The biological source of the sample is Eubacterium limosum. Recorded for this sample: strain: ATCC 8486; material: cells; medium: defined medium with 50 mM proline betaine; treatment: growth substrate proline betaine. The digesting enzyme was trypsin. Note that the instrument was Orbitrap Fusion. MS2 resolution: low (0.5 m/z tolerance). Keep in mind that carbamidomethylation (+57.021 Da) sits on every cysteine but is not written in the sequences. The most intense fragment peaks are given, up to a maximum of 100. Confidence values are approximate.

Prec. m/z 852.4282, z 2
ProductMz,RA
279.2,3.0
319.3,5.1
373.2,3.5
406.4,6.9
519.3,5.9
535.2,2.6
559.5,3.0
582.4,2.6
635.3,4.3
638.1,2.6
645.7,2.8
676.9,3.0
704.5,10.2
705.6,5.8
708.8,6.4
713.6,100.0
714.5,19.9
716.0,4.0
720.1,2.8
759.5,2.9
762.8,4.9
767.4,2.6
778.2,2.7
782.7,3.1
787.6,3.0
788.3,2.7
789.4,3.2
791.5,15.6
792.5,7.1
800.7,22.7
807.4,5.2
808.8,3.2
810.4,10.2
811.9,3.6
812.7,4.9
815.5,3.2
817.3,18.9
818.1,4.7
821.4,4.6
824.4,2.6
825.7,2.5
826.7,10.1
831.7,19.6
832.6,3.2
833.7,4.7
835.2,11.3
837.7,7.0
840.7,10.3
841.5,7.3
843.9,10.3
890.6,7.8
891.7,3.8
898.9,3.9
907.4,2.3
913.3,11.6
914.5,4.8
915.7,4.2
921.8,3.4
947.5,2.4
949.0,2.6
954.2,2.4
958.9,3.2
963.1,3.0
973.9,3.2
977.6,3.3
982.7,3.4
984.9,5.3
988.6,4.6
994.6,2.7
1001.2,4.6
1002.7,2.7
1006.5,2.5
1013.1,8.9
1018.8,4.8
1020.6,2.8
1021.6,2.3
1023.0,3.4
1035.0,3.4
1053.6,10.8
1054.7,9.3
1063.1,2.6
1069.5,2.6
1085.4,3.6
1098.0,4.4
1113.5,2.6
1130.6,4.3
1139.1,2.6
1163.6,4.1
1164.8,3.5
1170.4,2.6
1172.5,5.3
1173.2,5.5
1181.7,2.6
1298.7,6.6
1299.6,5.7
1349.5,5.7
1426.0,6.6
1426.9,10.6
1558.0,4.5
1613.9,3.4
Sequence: MFPFQYVSGQISTAK (very high, 99%)
Calculated monoisotopic mass: 1702.8389 Da | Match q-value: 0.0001 | Organism: Eubacterium limosum | Precursor neutral mass: 1702.842 Da | Stretches of unproven order: M1-F2, P3-F4, G9-Q10, T13-A14
Peak annotations: 319.3 -> y3, 406.4 -> y4, 519.3 -> y5, 704.5 -> y7, 791.5 -> y8, 890.6 -> y9, 1053.6 -> y10, 1181.7 -> y11, 713.6 -> y13^2, 279.2 -> b2, 1298.7 -> b11, 1558.0 -> b14, 1163.6 -> y11-H2O, 705.6 -> y7 isotope, 792.5 -> y8 isotope, 891.7 -> y9 isotope, 1299.6 -> b11 isotope